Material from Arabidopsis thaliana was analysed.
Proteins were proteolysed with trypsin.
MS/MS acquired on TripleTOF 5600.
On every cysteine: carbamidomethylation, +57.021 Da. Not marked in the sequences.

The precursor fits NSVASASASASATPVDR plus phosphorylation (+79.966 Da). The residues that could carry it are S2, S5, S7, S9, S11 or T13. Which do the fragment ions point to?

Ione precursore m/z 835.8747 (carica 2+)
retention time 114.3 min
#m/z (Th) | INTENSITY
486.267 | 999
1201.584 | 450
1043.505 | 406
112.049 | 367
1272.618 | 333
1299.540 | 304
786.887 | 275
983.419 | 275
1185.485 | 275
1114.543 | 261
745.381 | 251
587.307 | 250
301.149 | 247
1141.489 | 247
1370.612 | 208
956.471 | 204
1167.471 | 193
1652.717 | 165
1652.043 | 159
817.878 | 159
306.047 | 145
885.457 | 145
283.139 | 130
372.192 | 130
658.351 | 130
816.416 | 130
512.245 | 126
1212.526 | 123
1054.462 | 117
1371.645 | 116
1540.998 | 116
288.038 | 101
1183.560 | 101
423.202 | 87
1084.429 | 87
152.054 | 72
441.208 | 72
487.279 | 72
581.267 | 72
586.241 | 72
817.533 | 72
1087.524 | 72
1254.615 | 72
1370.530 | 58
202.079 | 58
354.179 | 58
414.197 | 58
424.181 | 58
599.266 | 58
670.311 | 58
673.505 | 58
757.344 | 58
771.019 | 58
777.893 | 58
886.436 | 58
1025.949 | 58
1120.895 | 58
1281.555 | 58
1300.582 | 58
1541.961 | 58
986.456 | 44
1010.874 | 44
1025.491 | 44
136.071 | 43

The modification is on S9: NSVASASAS[Phospho]ASATPVDR. What is seen for y9 at 983.419 and y10 at 1054.462 fits S9 and does not fit S7. S9, not S11, is consistent with y7 at 745.381 and y8 at 816.416. S9 accounts for y9 at 983.419, y11 at 1141.489 and y12 at 1212.526, which S5 cannot do.

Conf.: high, 98%
Labelled peaks:
ion	m/z
y4	486.267
y5	587.307
y6	658.351
y7	745.381
y8	816.416
y9	983.419
y10	1054.462
y11	1141.489
y12	1212.526
y13	1299.540
y14	1370.612
b2	202.079
b3	301.149
b4	372.192
b12	1084.429
b13	1185.485
y9-H3PO4	885.457
y10-H3PO4	956.471
y11-H3PO4	1043.505
y12-H3PO4	1114.543
y13-H3PO4	1201.584
y13-H2O	1281.555
y14-H3PO4	1272.618
b3-H2O	283.139
b4-H2O	354.179
b5-H2O	441.208
b6-H2O	512.245
b8-H2O	670.311
b9-H3PO4	757.344
b12-H3PO4	986.456
b13-H2O	1167.471
p-H3PO4²⁺	786.887